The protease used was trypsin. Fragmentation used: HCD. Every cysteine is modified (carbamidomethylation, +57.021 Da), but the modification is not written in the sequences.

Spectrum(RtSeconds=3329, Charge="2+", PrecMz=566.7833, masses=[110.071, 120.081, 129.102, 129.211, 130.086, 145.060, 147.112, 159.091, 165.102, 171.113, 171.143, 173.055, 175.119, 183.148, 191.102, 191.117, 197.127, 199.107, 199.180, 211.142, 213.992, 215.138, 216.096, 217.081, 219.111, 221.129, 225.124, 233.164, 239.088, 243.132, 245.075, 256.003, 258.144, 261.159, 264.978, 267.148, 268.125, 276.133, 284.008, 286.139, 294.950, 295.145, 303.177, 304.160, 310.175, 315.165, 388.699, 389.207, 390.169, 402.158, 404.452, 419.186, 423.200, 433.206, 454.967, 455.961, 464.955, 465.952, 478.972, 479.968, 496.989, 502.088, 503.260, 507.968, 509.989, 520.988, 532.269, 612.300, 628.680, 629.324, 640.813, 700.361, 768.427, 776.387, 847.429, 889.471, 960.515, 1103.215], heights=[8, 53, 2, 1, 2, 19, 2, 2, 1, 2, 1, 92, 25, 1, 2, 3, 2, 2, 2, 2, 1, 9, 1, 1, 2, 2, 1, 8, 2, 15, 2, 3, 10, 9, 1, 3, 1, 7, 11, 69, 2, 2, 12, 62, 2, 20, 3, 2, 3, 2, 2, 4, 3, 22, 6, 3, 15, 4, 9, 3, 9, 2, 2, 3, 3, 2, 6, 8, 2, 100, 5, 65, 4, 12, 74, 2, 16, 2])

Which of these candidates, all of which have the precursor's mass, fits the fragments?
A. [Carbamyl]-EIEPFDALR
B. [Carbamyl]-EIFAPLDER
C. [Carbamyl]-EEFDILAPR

Option B, [Carbamyl]-EIFAPLDER. Series b and y, matched ions: 5 for A, 12 for B and 3 for C.

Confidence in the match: 0.99
Interpreted peaks:
mz,ion
120.081,F immonium
145.060,a1
173.055,b1
175.119,y1
183.148,internal PL-28
191.117,internal FA-28
211.142,internal PL
217.081,internal DE-28
219.111,internal FA
233.164,internal IF-28
245.075,internal DE
258.144,a2
261.159,internal IF
286.139,b2
304.160,y2
315.165,y5(2+)
402.158,y3-17
419.186,y3
433.206,b3
532.269,y4
612.300,y5-17
629.324,y5
700.361,y6
847.429,y7
960.515,y8